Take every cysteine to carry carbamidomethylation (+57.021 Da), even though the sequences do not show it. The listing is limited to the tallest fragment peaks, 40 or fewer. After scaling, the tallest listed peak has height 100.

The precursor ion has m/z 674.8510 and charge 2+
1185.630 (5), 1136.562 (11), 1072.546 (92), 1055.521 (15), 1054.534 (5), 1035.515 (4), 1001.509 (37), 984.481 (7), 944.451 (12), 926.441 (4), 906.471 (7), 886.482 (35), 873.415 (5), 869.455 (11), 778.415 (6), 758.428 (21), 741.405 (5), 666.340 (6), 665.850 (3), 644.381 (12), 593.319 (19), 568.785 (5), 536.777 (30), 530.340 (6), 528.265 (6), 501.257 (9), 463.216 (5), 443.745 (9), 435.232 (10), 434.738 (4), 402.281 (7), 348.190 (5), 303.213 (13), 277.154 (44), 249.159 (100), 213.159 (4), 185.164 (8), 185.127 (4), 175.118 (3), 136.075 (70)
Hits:
- YLADQNNQVRK (confident)
Error: -1.5 ppm
Matched intensity: 89%
Bond coverage: 9 of 10
Order not fixed by the main ion series: R10-K11
Peak labels: 303.213: y2, 402.281: y3, 530.340: y4, 644.381: y5, 758.428: y6, 886.482: y7, 443.745: y7++, 1001.509: y8, 501.257: y8++, 1072.546: y9, 536.777: y9++, 1185.630: y10, 593.319: y10++, 277.154: b2, 348.190: b3, 463.216: b4, 741.405: y6-NH3, 869.455: y7-NH3, 435.232: y7-NH3++, 984.481: y8-NH3, 1054.534: y9-H2O, 1055.521: y9-NH3, 528.265: y9-NH3++, 249.159: a2, 665.850: precursor-H2O++, 666.340: precursor-NH3++, 185.127: int LA, 136.075: imm Y

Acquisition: The sample material stems from Homo sapiens. Sample conditions: strain: HEK293; material: cells; extract: total proteome; method: SILAC labelling; fraction: 07. Digestion protease: trypsin. These are HCD spectra.